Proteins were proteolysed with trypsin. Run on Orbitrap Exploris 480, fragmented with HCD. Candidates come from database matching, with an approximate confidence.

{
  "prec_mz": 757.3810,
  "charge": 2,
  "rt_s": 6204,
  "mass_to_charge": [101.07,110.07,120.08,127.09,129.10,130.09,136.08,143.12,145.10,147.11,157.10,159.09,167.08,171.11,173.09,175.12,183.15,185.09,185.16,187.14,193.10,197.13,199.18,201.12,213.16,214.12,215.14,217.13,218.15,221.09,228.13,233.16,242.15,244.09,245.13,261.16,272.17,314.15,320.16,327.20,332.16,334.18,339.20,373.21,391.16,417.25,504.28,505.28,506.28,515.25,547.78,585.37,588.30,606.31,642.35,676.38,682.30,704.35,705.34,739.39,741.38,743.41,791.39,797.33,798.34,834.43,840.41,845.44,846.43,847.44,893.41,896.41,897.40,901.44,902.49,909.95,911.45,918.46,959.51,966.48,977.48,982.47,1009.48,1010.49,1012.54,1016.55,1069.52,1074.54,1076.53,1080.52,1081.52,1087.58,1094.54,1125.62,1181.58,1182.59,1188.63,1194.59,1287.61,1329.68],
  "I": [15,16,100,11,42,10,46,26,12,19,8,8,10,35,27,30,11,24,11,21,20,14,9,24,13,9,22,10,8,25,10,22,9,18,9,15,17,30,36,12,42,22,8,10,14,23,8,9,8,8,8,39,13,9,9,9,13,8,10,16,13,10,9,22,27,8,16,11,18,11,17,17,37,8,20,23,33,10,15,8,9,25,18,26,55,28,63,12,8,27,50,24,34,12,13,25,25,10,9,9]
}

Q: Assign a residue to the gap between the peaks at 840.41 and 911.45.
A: A gap of 71.04 fits alanine (A), residue mass 71.04.

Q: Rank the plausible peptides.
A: PSFISAASFQETTK (0.99)

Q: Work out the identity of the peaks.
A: Imm-F (120.08) | y10 (1069.52) | y1-H2O (129.10) | b3 (332.16) | y8 (911.45) | b3-H2O (314.15) | y11 (1182.59) | y9 (982.47) | b2 (185.09) | y1 (147.11) | y7 (840.41) | Imm-Q (101.07) | y5-H2O (588.30) | y1-NH3 (130.09) | b2-H2O (167.08) | y12 (1329.68) | y5 (606.31) | a2 (157.10)